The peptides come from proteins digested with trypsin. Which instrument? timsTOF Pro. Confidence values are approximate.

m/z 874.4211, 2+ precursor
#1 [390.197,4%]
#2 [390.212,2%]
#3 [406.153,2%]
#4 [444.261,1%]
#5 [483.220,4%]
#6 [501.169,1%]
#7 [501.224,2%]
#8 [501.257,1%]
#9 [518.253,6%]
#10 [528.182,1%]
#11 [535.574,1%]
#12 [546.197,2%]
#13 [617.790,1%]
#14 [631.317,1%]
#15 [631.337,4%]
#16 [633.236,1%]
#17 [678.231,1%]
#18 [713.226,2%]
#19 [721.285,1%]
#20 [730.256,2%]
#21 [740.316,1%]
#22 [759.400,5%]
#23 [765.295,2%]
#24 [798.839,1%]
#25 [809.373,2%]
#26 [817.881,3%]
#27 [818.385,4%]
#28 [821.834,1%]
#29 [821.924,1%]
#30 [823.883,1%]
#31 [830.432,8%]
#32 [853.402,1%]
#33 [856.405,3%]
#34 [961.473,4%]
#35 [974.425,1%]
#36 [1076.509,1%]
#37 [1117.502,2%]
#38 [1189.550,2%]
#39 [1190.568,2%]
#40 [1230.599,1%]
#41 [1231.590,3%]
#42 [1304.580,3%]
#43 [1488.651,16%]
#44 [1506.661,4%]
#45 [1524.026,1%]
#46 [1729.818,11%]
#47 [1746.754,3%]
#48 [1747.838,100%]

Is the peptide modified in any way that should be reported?
Modified: yes (oxidation on W3).

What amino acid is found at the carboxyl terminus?
Lysine, written K.

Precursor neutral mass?
Evaluating 2 × (m/z − 1.00728) gives 1746.828 Da.

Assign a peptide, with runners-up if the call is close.
LKW[+15.9949]DNNMAQIQQDK, probability 0.95

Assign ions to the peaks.
mz,ion
390.197,y3
444.261,b3
501.224,y4-17
518.253,y4
631.337,y5
759.400,y6
809.373,y13-17(2+)
817.881,y13(2+)
818.385,y13(2+)+i
830.432,y7
961.473,y8
1117.502,b9
1189.550,y10
1230.599,b10
1304.580,y11
1488.651,y12-18
1506.661,y12
1747.838,precursor

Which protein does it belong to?
Major histocompatibility complex class I-related gene protein isoform X1 (LOC106588402, A0A1S3PYN4, Salmo salar), residues 160 to 173 (shared; other genes: 9).

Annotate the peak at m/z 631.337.
m/z 631.337, ion y5, the last 5 residues (IQQDK), charge 1+.